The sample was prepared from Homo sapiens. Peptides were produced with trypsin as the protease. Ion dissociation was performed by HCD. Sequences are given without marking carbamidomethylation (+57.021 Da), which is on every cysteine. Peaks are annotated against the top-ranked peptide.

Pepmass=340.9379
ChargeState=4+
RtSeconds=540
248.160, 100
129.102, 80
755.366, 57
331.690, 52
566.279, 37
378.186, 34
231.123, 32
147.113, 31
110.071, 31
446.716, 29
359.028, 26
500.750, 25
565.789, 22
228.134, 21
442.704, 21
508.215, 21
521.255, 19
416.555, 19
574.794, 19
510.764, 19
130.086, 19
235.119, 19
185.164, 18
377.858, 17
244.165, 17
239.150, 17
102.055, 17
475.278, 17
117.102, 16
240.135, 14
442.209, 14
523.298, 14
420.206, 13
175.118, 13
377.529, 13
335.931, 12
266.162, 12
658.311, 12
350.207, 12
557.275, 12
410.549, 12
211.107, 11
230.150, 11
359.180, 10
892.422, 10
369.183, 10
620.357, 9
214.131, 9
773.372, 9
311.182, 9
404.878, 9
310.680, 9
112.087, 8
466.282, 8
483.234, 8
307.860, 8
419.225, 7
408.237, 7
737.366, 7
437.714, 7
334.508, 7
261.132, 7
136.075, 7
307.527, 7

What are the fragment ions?
110.071 immonium H | 129.102 y1-H2O | 130.086 y1-NH3 | 147.113 y1 | 185.164 a2 | 228.134 int VQ | 230.150 y2-H2O | 235.119 int HP | 248.160 y2 | 261.132 y5²⁺ | 266.162 int KH | 369.183 y7-H2O²⁺ | 378.186 y7²⁺ | 416.555 y11³⁺ | 420.206 y4 | 437.714 y8-H2O²⁺ | 446.716 y8²⁺ | 508.215 int PHTGD | 510.764 y9²⁺ | 521.255 y5 | 565.789 y10-H2O²⁺ | 566.279 y10-NH3²⁺ | 574.794 y10²⁺ | 658.311 y6 | 755.366 y7 | 892.422 y8

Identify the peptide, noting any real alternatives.
IVQKHPHTGDTK
Confidence: 99%
Next best: -

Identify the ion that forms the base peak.
The peak at m/z 248.160 belongs to y2, i.e. the last 2 residues (TK), charge 1+.

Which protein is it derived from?
Death-associated protein 1 (DAP, P51397), residues 26 to 37.